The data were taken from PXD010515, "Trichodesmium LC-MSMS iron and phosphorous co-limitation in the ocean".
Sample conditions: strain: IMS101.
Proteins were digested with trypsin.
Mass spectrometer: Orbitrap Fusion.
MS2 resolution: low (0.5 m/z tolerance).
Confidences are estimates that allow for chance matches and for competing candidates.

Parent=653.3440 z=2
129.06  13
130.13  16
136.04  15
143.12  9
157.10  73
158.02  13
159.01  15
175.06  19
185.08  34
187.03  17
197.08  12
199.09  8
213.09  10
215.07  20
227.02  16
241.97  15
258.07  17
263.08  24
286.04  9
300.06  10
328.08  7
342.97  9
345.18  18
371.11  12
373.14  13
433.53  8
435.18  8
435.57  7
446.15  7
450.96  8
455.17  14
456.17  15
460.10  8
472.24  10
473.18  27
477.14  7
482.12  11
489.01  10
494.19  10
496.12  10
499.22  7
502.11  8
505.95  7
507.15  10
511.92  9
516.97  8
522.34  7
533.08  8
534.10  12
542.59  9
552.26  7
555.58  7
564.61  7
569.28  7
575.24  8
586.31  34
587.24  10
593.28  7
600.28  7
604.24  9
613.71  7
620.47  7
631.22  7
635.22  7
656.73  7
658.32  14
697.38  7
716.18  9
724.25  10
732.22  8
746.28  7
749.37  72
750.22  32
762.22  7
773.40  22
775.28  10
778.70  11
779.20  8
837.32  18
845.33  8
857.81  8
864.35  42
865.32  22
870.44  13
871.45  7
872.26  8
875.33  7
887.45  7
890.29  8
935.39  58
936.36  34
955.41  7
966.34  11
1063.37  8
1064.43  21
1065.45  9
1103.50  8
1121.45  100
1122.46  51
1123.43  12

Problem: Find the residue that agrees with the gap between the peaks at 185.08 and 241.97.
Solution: gap=56.89; residue=glycine (G); residue mass=57.02

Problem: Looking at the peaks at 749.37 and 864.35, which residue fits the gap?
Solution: They sit 114.98 apart, and that matches aspartate (D) (residue mass 115.03).

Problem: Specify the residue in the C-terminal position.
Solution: Arginine, written R.

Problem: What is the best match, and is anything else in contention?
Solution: ALGEADYLQGLR [0.99]

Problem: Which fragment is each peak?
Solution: 136.04 = imm Y | 157.10 = a2+ | 175.06 = y1+ | 185.08 = b2+ | 241.97 = b3+ | 328.08 = y3-NH3+ | 345.18 = y3+ | 371.11 = b4+ | 455.17 = y4-H2O+ | 456.17 = y4-NH3+ | 473.18 = y4+ | 569.28 = y5-NH3+ | 586.31 = y5+ | 587.24 = y5+ iso1 | 749.37 = y6+ | 750.22 = y6+ iso1 | 864.35 = y7+ | 865.32 = y7+ iso1 | 935.39 = y8+ | 936.36 = y8+ iso1 | 1064.43 = y9+ | 1065.45 = y9+ iso1 | 1103.50 = y10-H2O+ or a11+ | 1121.45 = y10+ | 1122.46 = y10+ iso1

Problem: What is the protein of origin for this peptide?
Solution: PBS lyase HEAT-like repeat (Tery_0929, Q117K0), residues 630 to 641.

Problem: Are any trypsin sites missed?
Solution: Count: 0.